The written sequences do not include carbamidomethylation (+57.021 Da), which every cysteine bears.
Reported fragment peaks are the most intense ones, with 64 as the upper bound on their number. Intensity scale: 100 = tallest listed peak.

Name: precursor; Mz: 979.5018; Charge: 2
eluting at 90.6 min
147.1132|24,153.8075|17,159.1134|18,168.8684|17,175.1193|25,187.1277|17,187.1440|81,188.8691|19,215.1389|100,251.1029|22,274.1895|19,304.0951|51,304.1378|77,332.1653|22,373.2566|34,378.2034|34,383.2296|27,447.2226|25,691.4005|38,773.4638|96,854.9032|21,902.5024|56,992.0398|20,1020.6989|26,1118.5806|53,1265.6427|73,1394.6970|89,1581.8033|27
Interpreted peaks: b2 215.14; y7 773.46; y12 1394.70; a2 187.14; y11 1265.64; y8 902.50; y10 1118.58; b3 378.20; y3 373.26; y1 175.12; b4-H2O 447.22; internal-YS 251.10; y2 274.19
Proposed sequence: TLYSVEFSEEPFGVVVR (99%)
Modifications: none | Calculated mass: 1956.9833 Da | Share of listed intensity explained: 63% | Backbone bonds with an ion: 10 of 16 | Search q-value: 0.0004 | Species: Bos taurus | Measured neutral mass: 1956.989 Da

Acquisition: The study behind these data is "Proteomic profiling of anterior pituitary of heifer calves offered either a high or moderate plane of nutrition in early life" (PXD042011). organism=Bos taurus. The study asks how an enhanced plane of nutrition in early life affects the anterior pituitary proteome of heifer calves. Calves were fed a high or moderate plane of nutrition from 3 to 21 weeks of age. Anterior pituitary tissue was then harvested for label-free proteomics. Sample conditions: material: anterior pituitary; time: 21 weeks of age. Protein digestion was performed with trypsin. Run on Q Exactive HF, fragmented with HCD.